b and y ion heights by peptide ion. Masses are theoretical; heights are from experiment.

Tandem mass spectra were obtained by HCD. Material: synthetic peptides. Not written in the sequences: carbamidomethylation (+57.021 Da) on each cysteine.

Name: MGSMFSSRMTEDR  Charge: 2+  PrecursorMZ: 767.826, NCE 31
[175.119,100] = y1
[276.101,22] = b3
[290.146,78] = y2
[651.277,11] = y5
[1245.506,44] = b11
[1360.533,67] = b12

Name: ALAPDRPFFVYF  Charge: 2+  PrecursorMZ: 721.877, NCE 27
[166.086,22] = y1
[185.128,50] = b2
[256.166,21] = b3
[329.150,100] = y2
[428.218,3] = y3
[508.272,13] = b9²⁺
[557.806,12] = b10²⁺
[594.298,9] = y9²⁺
[624.346,4] = b6
[629.816,3] = y10²⁺
[639.338,2] = b11²⁺
[721.399,4] = b7
[868.468,6] = b8
[975.509,1] = y7
[1015.536,30] = b9
[1090.536,1] = y8
[1114.604,100] = b10
[1187.588,36] = y9
[1258.625,11] = y10
[1277.668,10] = b11

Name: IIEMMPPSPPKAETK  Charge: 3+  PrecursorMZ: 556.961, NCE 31
[147.113,3] = y1
[227.175,16] = b2
[248.160,7] = y2
[356.218,6] = b3
[385.724,5] = y7²⁺
[429.240,1] = y8²⁺
[448.240,1] = y4
[477.766,8] = y9²⁺
[487.258,2] = b4
[526.293,100] = y10²⁺
[591.813,6] = y11²⁺
[657.333,1] = y12²⁺
[673.388,3] = y6
[721.855,9] = y13²⁺
[770.441,11] = y7
[778.397,3] = y14²⁺
[857.473,4] = y8
[954.525,11] = y9
[1051.578,16] = y10

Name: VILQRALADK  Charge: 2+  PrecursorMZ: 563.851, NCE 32
[147.113,53] = y1
[213.160,44] = b2
[262.140,36] = y2
[326.244,4] = b3
[333.177,25] = y3
[341.224,2] = b6²⁺
[401.233,3] = y7²⁺
[446.261,7] = y4
[457.775,44] = y8²⁺
[490.798,1] = b9²⁺
[514.317,41] = y9²⁺
[517.298,7] = y5
[610.404,6] = b5
[673.399,10] = y6
[681.441,8] = b6
[794.525,23] = b7
[801.458,25] = y7
[865.562,34] = b8
[914.542,100] = y8
[980.589,49] = b9
[1027.626,9] = y9

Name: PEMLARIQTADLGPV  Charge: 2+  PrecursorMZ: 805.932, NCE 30
[215.139,100] = y2
[227.103,12] = b2
[272.160,40] = y3
[358.143,7] = b3
[385.245,3] = y4
[470.258,3] = b8²⁺
[471.227,3] = b4
[500.271,2] = y5
[520.781,2] = b9²⁺
[556.300,2] = b10²⁺
[613.814,30] = b11²⁺
[670.356,2] = b12²⁺
[698.365,5] = b6
[698.866,5] = b13²⁺
[747.393,3] = b14²⁺
[811.449,4] = b7
[939.508,10] = b8
[1040.556,3] = b9
[1069.600,4] = y10
[1111.593,11] = b10
[1140.637,5] = y11
[1226.620,42] = b11
[1339.704,22] = b12
[1384.762,3] = y13
[1396.725,46] = b13